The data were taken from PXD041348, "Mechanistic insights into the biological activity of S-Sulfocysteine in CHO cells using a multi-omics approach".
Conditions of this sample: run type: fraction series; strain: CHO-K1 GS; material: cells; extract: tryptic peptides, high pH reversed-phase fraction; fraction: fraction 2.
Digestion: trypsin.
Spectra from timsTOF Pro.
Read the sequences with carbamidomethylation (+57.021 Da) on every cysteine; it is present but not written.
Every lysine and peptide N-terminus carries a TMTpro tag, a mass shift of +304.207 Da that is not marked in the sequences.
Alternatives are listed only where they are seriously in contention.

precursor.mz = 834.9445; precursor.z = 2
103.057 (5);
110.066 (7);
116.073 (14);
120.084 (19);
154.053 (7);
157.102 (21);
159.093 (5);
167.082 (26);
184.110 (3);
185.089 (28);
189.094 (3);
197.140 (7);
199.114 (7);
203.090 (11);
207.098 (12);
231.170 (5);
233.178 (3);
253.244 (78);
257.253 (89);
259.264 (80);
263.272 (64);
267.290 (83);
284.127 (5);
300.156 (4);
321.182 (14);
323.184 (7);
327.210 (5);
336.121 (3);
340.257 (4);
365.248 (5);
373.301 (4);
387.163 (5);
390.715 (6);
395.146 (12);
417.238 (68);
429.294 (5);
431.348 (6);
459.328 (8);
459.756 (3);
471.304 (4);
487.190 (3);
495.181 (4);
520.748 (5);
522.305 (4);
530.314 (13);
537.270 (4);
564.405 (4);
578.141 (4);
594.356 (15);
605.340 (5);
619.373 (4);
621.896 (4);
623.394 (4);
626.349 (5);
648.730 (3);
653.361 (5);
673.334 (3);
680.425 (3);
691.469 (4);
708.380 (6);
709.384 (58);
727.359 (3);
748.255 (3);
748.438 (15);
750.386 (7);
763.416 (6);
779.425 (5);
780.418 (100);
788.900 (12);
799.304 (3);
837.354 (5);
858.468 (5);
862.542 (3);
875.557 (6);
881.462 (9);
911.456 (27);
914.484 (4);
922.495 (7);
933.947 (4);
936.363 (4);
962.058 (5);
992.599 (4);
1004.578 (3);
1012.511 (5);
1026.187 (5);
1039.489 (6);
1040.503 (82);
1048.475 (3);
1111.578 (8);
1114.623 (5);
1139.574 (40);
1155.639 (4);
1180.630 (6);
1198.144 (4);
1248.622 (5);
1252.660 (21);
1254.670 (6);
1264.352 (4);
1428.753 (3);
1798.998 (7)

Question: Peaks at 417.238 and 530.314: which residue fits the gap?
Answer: Subtraction gives 113.076, which matches the residue mass of leucine or isoleucine (L/I) (113.084).

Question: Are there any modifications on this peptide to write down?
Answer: No modifications to list.

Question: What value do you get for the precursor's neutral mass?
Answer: 1667.874 Da. Working: subtract the proton mass 1.00728 from the m/z, then multiply by 2.

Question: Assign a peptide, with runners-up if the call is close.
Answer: AFADAMEVIPSTL (confidence 0.99)

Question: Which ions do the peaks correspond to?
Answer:
y4: 417.238
y5: 530.314
b3: 594.356
b4: 709.384
b5: 780.418
b6: 911.456
a7: 1012.511
b7: 1040.503
a8: 1111.578
b8: 1139.574
b9: 1252.660